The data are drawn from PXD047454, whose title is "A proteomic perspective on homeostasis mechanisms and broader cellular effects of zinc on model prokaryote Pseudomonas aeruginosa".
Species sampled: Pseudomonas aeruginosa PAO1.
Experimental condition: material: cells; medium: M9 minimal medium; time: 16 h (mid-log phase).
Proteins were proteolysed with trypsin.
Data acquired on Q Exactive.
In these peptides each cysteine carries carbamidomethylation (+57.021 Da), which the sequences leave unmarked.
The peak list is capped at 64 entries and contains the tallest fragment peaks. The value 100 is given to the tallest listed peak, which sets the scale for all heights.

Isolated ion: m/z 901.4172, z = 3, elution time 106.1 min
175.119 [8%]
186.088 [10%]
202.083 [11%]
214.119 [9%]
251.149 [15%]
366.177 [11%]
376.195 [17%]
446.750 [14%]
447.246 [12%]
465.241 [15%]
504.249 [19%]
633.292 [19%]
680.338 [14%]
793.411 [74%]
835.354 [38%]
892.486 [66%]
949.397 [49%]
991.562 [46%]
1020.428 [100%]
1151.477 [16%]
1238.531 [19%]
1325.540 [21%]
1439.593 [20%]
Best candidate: LHDVSQLVVNASNSSMANSDEQSNR
ID confidence: firm, 99%
Modifications: none
Elemental formula: C107H176N36O44S
Monoisotopic mass: 2701.2362 Da
Matched intensity: 98%
Bond coverage: 18 of 24
From protein: Methyl-accepting chemotaxis protein PctA (pctA, G3XD24)
Position in protein: 361-385
Protein's organism: Pseudomonas aeruginosa
Neutral mass: 2701.230 Da
Residues the ladder does not order: L1-H2, S5-Q6, N10-S12, S19-D20, S23-N24
Annotation: y9 = 1020.428 | b7 = 793.411 | b8 = 892.486 | y8 = 949.397 | b9 = 991.562 | y7 = 835.354 | y12 = 1325.540 | y13 = 1439.593 | y4 = 504.249 | y11 = 1238.531 | y5 = 633.292 | y3 = 376.195 | y10 = 1151.477 | b4 = 465.241 | b2 = 251.149 | b8++ = 446.750 | b6 = 680.338 | b3 = 366.177 | int(SN) = 202.083 | int(NA) = 186.088 | int(VN) = 214.119 | y1 = 175.119